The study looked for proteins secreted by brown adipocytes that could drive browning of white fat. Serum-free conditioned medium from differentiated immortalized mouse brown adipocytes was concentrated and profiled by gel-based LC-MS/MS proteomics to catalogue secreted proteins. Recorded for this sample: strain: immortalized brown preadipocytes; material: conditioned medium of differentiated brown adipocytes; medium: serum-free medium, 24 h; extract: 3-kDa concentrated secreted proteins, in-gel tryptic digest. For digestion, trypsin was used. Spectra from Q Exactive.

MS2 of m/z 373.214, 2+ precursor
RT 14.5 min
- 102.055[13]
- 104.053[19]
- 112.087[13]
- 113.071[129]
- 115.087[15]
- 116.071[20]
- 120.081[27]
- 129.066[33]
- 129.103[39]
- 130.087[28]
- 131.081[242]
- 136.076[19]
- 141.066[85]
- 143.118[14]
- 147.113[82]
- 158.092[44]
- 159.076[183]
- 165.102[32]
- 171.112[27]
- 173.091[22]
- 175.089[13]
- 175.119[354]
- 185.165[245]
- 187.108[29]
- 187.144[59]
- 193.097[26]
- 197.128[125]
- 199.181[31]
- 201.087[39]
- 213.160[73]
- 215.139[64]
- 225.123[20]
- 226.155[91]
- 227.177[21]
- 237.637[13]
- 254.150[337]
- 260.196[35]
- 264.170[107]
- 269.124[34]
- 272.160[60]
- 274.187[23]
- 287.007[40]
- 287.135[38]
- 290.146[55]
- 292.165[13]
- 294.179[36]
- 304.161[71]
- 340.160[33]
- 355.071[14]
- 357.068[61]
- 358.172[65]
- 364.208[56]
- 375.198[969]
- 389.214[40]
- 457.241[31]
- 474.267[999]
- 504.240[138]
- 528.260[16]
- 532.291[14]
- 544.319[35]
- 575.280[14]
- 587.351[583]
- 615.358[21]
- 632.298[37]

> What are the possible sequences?
GTLVAER - confident, 98%

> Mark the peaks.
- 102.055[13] [Imm-E]
- 104.053[19] [none]
- 112.087[13] [Imm-R-NH3]
- 113.071[129] [none]
- 115.087[15] [none]
- 116.071[20] [none]
- 120.081[27] [none]
- 129.066[33] [none]
- 129.103[39] [none]
- 130.087[28] [none]
- 131.081[242] [a(2)]
- 136.076[19] [none]
- 141.066[85] [b(2)-H2O]
- 143.118[14] [internal-VA-CO]
- 147.113[82] [none]
- 158.092[44] [y(1)-NH3]
- 159.076[183] [b(2)]
- 165.102[32] [none]
- 171.112[27] [internal-VA]
- 173.091[22] [internal-AE-CO]
- 175.089[13] [none]
- 175.119[354] [y(1)]
- 185.165[245] [internal-LV-CO]
- 187.108[29] [none]
- 187.144[59] [internal-TL-CO]
- 193.097[26] [none]
- 197.128[125] [internal-TL-H2O]
- 199.181[31] [none]
- 201.087[39] [internal-AE]
- 213.160[73] [internal-LV]
- 215.139[64] [internal-TL]
- 225.123[20] [none]
- 226.155[91] [none]
- 227.177[21] [none]
- 237.637[13] [y(4)(2+)]
- 254.150[337] [b(3)-H2O]
- 260.196[35] [none]
- 264.170[107] [none]
- 269.124[34] [none]
- 272.160[60] [b(3)]
- 274.187[23] [none]
- 287.007[40] [none]
- 287.135[38] [y(2)-NH3]
- 290.146[55] [none]
- 292.165[13] [none]
- 294.179[36] [y(5)(2+)]
- 304.161[71] [y(2)]
- 340.160[33] [none]
- 355.071[14] [none]
- 357.068[61] [none]
- 358.172[65] [y(3)-NH3]
- 364.208[56] [precursor-H2O(2+)]
- 375.198[969] [y(3)]
- 389.214[40] [none]
- 457.241[31] [y(4)-NH3]
- 474.267[999] [y(4)]
- 504.240[138] [none]
- 528.260[16] [none]
- 532.291[14] [none]
- 544.319[35] [none]
- 575.280[14] [none]
- 587.351[583] [y(5)]
- 615.358[21] [none]
- 632.298[37] [none]

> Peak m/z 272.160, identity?
m/z 272.160 corresponds to b(3), i.e. the first 3 residues (GTL), charge 1+.

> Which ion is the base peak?
m/z 474.267 corresponds to y(4), i.e. the last 4 residues (VAER), charge 1+.

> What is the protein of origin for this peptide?
Coronin-1B (Coro1b, Q9WUM3), residues 208 to 214.

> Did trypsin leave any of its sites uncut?
None present.